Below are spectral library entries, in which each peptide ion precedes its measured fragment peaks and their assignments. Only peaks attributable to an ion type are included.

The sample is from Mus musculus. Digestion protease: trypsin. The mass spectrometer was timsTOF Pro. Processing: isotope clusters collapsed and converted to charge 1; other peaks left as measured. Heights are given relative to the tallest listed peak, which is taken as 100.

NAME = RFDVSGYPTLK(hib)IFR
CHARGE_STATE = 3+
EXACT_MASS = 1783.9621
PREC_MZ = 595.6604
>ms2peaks
1) 322.188: 2 y2
2) 413.194: 4 b7^2+
3) 419.201: 4 b3
4) 435.274: 7 y3
5) 526.326: 1 int(PTLK(hib))
6) 559.791: 3 b10-H2O^2+
7) 605.306: 2 b5
8) 649.404: 17 y4
9) 662.323: 63 b6
10) 762.488: 18 y5
11) 797.392: 16 a7
12) 825.388: 80 b7
13) 845.519: 3 y6-H2O
14) 863.536: 22 y6
15) 942.574: 11 y7-H2O
16) 960.587: 100 y7
17) 1005.481: 4 b9-H2O
18) 1023.485: 2 b9
19) 1463.782: 2 b12
Reliability: 90%